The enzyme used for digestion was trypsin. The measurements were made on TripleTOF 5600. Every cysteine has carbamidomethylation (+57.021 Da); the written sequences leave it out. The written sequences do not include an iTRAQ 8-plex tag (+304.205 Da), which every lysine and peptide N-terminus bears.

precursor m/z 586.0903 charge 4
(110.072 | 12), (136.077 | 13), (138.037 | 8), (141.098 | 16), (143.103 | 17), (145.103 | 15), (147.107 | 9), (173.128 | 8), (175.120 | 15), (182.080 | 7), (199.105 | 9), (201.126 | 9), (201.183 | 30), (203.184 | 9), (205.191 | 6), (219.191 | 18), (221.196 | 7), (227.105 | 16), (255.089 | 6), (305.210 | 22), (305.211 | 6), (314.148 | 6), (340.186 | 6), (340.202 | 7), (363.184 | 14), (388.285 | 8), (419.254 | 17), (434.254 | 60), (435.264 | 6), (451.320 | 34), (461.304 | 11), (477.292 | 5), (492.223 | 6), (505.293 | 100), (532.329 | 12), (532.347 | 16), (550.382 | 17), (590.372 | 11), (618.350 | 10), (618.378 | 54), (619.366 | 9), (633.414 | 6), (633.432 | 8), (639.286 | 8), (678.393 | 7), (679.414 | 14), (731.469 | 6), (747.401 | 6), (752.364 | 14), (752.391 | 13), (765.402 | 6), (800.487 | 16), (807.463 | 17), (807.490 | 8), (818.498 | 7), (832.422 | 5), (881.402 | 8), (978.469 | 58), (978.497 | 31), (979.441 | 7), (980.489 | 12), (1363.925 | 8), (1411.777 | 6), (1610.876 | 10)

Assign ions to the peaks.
{"175.120": "y1", "363.184": "y3", "492.223": "y4", "639.286": "y5", "752.364": "y6", "881.402": "y7", "978.469": "y8", "1610.876": "y11", "434.254": "b1", "505.293": "b2", "618.378": "b3", "731.469": "b4", "818.498": "b5", "800.487": "b5-18", "477.292": "a2", "590.372": "a3", "199.105": "int. PE-28", "227.105": "int. PE", "340.186": "int. PEL", "305.211": "cleaved tag"}

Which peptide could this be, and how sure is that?
EAIISLKPELFEGMR
Conf.: almost certain, 99%

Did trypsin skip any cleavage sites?
Zero missed sites.

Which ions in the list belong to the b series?
b1, b2, b3, b4 and b5.

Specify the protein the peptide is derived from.
Mitochondrial import receptor subunit TOM40-1 (Ahy_B03g062440, A0A444ZU48), residues 32 to 46.

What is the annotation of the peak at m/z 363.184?
The ion y3 gives the peak at m/z 363.184; it corresponds to the last 3 residues (GMR), charge 1+.